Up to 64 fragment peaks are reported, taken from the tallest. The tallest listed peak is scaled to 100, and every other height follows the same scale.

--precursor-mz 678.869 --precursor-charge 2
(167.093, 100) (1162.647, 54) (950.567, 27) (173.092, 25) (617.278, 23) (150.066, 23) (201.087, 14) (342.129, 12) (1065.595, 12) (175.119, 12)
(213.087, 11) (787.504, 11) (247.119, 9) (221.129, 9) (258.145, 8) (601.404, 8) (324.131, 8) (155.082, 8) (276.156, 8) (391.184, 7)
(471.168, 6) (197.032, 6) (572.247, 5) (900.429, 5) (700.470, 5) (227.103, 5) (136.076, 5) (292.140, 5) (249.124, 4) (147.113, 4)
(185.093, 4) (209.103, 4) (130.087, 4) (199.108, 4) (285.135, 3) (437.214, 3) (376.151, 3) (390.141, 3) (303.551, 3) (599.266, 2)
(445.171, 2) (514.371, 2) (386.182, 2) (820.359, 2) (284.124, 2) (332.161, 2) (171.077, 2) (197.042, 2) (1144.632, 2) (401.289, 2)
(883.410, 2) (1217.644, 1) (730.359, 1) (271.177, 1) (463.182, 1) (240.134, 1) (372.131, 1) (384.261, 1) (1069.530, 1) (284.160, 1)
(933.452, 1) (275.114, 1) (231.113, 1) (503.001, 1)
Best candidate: (+57.02)-HPDYSVSLLLR
Posterior probability: 0.65
Other candidates: H(+57.02)PDYSVSLLLR (confidence 0.25)
Protein: Albumin (ALB, P35747)
Organism: Equus caballus
Fragment annotation (top candidate):
136.08,imm. Y
167.09,a1
175.12,y1
185.09,internal PD-CO
213.09,internal PD
271.18,y2-NH3
292.14,b2
376.15,internal PDY
384.26,y3-NH3
401.29,y3
463.18,internal PDYS
514.37,y4
601.40,y5
700.47,y6
787.50,y7
950.57,y8
1065.60,y9
1069.53,b9
1144.63,y10-H2O
1162.65,y10

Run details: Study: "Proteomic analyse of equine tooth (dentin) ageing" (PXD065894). Origin (species): Equus caballus. Sample details: material: dentin. Cleaved with trypsin. The data come from Q Exactive HF.